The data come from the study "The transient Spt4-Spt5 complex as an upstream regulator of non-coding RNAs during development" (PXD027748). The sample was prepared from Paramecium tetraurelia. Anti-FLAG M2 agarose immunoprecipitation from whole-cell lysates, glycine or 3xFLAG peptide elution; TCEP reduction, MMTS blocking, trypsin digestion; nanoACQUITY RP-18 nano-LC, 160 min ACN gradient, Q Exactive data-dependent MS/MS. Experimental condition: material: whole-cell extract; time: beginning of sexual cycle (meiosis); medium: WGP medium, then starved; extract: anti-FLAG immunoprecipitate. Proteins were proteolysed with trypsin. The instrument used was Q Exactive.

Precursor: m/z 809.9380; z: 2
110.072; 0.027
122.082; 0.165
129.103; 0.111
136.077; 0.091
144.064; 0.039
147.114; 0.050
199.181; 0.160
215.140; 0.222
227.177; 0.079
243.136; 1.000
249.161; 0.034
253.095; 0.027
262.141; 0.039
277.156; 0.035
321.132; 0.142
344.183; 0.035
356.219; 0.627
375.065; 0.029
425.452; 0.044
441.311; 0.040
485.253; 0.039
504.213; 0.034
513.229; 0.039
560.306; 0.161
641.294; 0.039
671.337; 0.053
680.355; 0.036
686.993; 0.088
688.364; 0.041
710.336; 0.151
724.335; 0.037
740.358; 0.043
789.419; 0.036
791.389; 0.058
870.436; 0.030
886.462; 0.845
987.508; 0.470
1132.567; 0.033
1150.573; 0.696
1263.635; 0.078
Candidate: LELIYTPTQGEQVK 0.99
Calculated mass: 1617.8614 Da
Intensity explained: 83%
Bonds covered: 9 of 13
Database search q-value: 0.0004
Protein: Isocitrate dehydrogenase [NADP] (GSPATT00005218001, A0BPK2)
Protein positions: 165-178
Assigned peaks: y1-H2O = 129.103, immonium Y = 136.077, y1 = 147.114, internal LI-CO = 199.181, a2 = 215.140, internal LI = 227.177, b2 = 243.136, internal IY-CO = 249.161, internal IY = 277.156, b3 = 356.219, y9-H2O²⁺ = 485.253, internal PTQGE = 513.229, y5 = 560.306, internal PTQGEQ = 641.294, y6-NH3 = 671.337, y12-NH3²⁺ = 680.355, y6 = 688.364, y7 = 789.419, y8 = 886.462, y9 = 987.508, y10-H2O = 1132.567, y10 = 1150.573, y11 = 1263.635